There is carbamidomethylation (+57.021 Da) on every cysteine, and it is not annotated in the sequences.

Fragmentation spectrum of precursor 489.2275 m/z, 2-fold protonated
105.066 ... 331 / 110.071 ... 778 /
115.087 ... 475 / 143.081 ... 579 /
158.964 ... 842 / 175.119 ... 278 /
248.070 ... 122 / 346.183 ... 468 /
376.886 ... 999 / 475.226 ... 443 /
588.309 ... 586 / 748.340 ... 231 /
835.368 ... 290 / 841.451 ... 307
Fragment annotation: 175.119 is y1 +R, 346.183 is y3 +GN, 475.226 is y4 +E, 588.309 is y5 +L, 748.340 is y6 +C, 835.368 is y7 +S, 143.081 is b2 +AA, 115.087 is a2, 248.070 is int. SC
Rank 1: AASCLEGNR
Confidence in the match: 99%
Matched intensity: 52%; Bond coverage: 6 of 8; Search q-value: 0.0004; Observed mass: 976.440 Da; Stretches of unproven order: G7-N8

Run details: Sample origin: Rattus norvegicus. Sample conditions: method: nanoLC-MS/MS, data-dependent acquisition, label-free. The proteins had been digested by trypsin.